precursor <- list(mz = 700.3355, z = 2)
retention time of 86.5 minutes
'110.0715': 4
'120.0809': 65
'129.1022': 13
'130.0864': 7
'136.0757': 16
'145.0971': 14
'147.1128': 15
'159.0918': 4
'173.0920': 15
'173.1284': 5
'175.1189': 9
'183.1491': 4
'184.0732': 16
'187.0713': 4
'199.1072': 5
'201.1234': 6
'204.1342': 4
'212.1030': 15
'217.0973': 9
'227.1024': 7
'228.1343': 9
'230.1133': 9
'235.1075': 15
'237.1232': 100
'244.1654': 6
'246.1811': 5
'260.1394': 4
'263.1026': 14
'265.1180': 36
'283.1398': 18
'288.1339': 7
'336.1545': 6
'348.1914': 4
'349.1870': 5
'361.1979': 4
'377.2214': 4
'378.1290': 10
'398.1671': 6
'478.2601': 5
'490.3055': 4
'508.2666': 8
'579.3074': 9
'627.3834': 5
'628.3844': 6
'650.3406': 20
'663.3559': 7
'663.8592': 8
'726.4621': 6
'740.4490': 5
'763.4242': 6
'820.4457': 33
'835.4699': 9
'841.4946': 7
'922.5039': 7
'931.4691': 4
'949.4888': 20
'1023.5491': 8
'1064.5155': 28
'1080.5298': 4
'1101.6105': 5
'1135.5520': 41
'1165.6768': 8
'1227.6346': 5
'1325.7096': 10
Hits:
- TYADEGLAAFWR | very high, 99%
Calculated mass: 1398.6568 Da; Bond coverage: 10 of 11; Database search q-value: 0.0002; Protein match: ADP/ATP translocase (A0A0F7SX68); Residues: 66-77; Precursor neutral mass: 1398.656 Da; Order not shown by the fragments: T1-Y2
Peak labels:
m/z 120.0809: F immonium
m/z 136.0757: Y immonium
m/z 159.0918: W immonium
m/z 175.1189: y1
m/z 187.0713: internal-AD
m/z 235.1075: internal-YA
m/z 237.1232: a2
m/z 265.1180: b2
m/z 336.1545: b3
m/z 361.1979: y2
m/z 508.2666: y3
m/z 579.3074: y4
m/z 650.3406: y5
m/z 763.4242: y6
m/z 820.4457: y7
m/z 931.4691: y8-H2O
m/z 949.4888: y8
m/z 1064.5155: y9
m/z 1135.5520: y10

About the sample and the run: Source species: Phaffia rhodozyma. Sample conditions: strain: CBS 6938; material: cells; time: 12 h culture; extract: K-ε-GG ubiquitin remnant peptide enrichment. Protease used: trypsin. Instrument: Q Exactive HF-X; fragmentation: HCD.